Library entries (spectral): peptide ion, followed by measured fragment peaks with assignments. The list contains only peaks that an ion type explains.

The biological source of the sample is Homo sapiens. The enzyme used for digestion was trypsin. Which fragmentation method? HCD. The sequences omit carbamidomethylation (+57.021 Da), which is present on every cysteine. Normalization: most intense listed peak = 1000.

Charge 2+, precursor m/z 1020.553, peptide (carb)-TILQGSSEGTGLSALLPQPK
147.113 [80] <y1>
183.149 [110] <internal LP-CO>
211.144 [45] <internal LP>
226.118 [124] <internal PQ>
226.154 [81] <y2-H2O>
240.134 [581] <b2-H2O>
242.149 [93] <internal LQ>
244.165 [522] <y2>
258.145 [406] <b2>
371.229 [441] <b3>
372.228 [83] <y3>
469.277 [1000] <y4>
499.286 [123] <b4>
556.311 [214] <b5>
582.363 [358] <y5>
643.342 [131] <b6>
766.483 [83] <y7>
853.516 [194] <y8>
1023.622 [241] <y10>
1056.505 [80] <b11-H2O>
1124.665 [128] <y11>
1181.692 [365] <y12>
1310.738 [232] <y13>
1397.773 [210] <y14>
1484.780 [146] <y15>
1541.821 [456] <y16>
1652.872 [98] <y17-NH3>
1669.865 [160] <y17>
Confidence: secure, 99%